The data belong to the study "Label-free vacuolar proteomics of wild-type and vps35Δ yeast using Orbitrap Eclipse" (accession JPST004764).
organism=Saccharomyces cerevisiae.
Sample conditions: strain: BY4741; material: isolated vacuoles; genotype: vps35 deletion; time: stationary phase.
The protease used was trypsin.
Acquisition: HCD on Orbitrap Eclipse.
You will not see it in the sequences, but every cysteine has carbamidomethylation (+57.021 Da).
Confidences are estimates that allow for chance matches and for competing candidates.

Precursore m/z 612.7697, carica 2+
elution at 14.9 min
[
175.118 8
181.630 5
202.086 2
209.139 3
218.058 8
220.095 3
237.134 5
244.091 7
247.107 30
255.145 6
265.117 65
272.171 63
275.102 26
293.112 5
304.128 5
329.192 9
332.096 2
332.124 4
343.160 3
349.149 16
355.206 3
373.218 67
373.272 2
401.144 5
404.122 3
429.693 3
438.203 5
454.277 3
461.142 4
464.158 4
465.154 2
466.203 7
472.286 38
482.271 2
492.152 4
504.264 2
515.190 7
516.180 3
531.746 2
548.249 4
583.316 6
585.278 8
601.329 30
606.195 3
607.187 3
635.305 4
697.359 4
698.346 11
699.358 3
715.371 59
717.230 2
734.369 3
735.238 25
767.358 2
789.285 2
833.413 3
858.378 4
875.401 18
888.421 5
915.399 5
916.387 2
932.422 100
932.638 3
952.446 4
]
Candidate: EYGCNEVTPR
Confidence in the match: secure, 99%
Modifications: only the fixed ones
Molecular formula: C50H77N15O19S
Theoretical neutral mass: 1223.5241 Da
Mass error: +0.6 ppm
Organism: Saccharomyces cerevisiae
Precursor neutral mass: 1223.525 Da
Termini: one end was not made by the enzyme
Order not fixed by the main ion series: none
Fragment matches:
y1 175.12
internal GC 218.06
internal NE 244.09
y2-NH3 255.15
a2 265.12
y2 272.17
b2-H2O 275.10
b2 293.11
b3-H2O 332.12
internal NEV 343.16
y3-H2O 355.21
y3 373.22
internal CNE 404.12
y7-NH3 2+ 429.69
y7 2+ 438.20
y4-H2O 454.28
internal GCNE 461.14
y4 472.29
b4-H2O 492.15
y9 2+ 548.25
y5-H2O 583.32
y5 601.33
b5-H2O 606.20
y6-H2O 697.36
y6-NH3 698.35
y6 715.37
b6-H2O 735.24
y7-NH3 858.38
y7 875.40
y8-NH3 915.40
y8 932.42